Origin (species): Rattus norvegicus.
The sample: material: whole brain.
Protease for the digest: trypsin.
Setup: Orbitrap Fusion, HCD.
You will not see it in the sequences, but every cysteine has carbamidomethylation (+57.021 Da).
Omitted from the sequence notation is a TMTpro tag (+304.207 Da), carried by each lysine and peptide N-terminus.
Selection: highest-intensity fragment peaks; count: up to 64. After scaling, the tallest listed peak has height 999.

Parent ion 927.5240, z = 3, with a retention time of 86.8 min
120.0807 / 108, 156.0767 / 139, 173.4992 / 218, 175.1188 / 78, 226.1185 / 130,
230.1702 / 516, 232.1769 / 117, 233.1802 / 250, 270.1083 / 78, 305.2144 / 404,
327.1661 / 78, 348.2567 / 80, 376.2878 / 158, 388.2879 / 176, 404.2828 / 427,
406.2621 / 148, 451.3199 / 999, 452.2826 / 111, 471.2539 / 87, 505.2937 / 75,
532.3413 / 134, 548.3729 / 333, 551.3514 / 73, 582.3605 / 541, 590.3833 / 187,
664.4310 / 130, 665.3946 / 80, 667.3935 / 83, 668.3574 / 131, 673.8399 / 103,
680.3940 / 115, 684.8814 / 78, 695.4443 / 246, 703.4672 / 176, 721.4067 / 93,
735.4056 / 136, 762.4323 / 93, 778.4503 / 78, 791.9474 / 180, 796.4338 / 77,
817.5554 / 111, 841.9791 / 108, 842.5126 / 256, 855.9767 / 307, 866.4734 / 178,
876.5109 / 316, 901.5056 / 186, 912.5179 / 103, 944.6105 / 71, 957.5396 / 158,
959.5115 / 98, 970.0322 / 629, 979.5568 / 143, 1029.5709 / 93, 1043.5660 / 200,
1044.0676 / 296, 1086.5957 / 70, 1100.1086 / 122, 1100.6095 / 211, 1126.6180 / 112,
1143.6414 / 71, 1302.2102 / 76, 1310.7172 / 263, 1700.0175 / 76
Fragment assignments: 451.3199 y1; 582.3605 y2; 695.4443 y3; 842.5126 y4; 957.5396 y5; 404.2828 b1; 532.3413 b2; 762.4323 b4; 1143.6414 b7; 684.8814 b9++; 735.4056 b10++; 791.9474 b11++; 855.9767 b12++; 912.5179 b13++; 970.0322 b14++; 1043.5660 b15++; 1100.1086 b16++; 901.5056 b5-NH3; 1126.6180 b7-NH3; 376.2878 a1; 226.1185 int. PQ; 327.1661 int. PQT; 471.2539 int. QTLQ; 120.0807 imm F; 305.2144 tag ion; 1044.0676 b15++ iso1; 1100.6095 b16++ iso1
Assignment: VQTERPQPQTLQLDFLMK (prob. 0.99)
Modified residues: only the fixed ones
Molecular formula: C112[13C]14H208N28[15N]4O35S
Theoretical neutral mass: 2779.5552 Da
Precursor error: -1.8 ppm
Order taken from the database: T3-E4, R5-Q7, P8-Q9
Probably co-isolated: TLAILQIESEK, 2+, precursor 927.06. Ions: 590.3833 b3; 667.3935 y3; 703.4672 b4; 796.4338 y4; 944.6105 b6